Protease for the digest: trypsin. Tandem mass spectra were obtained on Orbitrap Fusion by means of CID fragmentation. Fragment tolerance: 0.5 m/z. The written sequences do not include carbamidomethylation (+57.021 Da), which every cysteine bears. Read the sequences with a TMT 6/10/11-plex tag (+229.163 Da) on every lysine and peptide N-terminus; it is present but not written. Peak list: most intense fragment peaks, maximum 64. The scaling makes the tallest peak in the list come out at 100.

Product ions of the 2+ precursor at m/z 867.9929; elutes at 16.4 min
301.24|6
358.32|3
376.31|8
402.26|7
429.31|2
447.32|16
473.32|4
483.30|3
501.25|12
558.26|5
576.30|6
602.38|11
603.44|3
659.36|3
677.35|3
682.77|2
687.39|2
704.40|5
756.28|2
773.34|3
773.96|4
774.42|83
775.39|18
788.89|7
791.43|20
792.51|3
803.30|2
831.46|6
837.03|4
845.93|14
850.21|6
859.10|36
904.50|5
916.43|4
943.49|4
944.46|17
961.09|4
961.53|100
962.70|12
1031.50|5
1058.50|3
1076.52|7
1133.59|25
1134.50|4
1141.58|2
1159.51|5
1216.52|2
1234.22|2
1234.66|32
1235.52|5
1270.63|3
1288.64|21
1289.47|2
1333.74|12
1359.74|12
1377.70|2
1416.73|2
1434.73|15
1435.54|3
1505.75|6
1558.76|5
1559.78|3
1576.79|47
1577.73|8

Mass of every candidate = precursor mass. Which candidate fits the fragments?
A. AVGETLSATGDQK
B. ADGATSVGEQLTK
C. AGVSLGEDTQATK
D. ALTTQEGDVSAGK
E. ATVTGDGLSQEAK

Selected: E, ATVTGDGLSQEAK. For the b and y ions, the match counts are 5 for A, 7 for B, 6 for C, 4 for D and 24 for E.

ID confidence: high, 99%
Labelled peaks:
301.24: b(1)+
358.32: y(1)-H2O+
376.31: y(1)+
402.26: b(2)+
429.31: y(2)-H2O+
447.32: y(2)+
473.32: a(3)+
483.30: b(3)-H2O+
501.25: b(3)+
576.30: y(3)+
602.38: b(4)+
603.44: b(4)+ isotope
659.36: b(5)+
687.39: y(4)-NH3+
704.40: y(4)+
773.34: y(5)-H2O+
774.42: b(6)+
775.39: b(6)+ isotope
791.43: y(5)+
792.51: y(5)+ isotope
831.46: b(7)+
859.10: precursor-H2O++
904.50: y(6)+
943.49: y(7)-H2O+
944.46: b(8)+
961.53: y(7)+
962.70: y(7)+ isotope
1031.50: b(9)+
1058.50: y(8)-H2O+
1076.52: y(8)+
1133.59: y(9)+
1134.50: y(9)+ isotope
1141.58: b(10)-H2O+
1159.51: b(10)+
1234.66: y(10)+
1235.52: y(10)+ isotope
1270.63: b(11)-H2O+
1288.64: b(11)+
1289.47: b(11)+ isotope
1333.74: y(11)+
1359.74: b(12)+
1416.73: y(12)-H2O+
1434.73: y(12)+
1435.54: y(12)+ isotope